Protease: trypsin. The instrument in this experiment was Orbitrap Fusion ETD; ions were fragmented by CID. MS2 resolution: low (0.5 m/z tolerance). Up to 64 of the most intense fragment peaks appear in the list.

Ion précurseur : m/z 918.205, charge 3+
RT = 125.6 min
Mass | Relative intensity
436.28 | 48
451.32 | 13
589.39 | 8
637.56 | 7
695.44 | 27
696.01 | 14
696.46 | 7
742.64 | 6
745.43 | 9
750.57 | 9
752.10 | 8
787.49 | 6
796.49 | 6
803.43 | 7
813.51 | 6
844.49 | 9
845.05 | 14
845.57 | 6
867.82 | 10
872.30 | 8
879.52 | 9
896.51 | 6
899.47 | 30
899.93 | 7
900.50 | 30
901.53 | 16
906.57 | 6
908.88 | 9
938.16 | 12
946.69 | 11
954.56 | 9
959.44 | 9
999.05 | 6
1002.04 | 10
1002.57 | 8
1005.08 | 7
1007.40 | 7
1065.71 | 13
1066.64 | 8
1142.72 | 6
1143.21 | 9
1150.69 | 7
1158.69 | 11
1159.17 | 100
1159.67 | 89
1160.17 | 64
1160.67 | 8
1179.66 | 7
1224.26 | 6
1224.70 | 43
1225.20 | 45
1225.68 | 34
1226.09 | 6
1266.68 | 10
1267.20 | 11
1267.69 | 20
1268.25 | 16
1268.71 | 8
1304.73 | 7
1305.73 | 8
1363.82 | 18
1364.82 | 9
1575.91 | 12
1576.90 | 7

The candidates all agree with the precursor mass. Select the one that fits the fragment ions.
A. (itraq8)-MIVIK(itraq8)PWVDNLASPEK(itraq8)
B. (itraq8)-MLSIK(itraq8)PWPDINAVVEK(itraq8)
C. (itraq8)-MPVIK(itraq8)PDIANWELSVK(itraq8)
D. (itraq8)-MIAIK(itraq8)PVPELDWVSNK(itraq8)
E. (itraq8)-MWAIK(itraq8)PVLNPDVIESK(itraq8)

(itraq8)-MPVIK(itraq8)PDIANWELSVK(itraq8), labeled C. In terms of matched b and y ions, the counts are 7 for A, 4 for B, 18 for C, 8 for D and 5 for E.

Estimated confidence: 99%
Fragment matches: y1 (451.32) | y3 (637.56) | y4 (750.57) | y5 (879.52) | y6 (1065.71) | y7 (1179.66) | y9 (1363.82) | y11 (1575.91) | y12^2+ (1005.08) | y15^2+ (1159.17) | b1 (436.28) | b4 (745.43) | b5^2+ (589.39) | b7^2+ (695.44) | b8^2+ (752.10) | b9^2+ (787.49) | b10^2+ (844.49) | b12^2+ (1002.04) | b15-H2O^2+ (1142.72) | y6 M+1 (1066.64) | y9 M+1 (1364.82) | y11 M+1 (1576.90)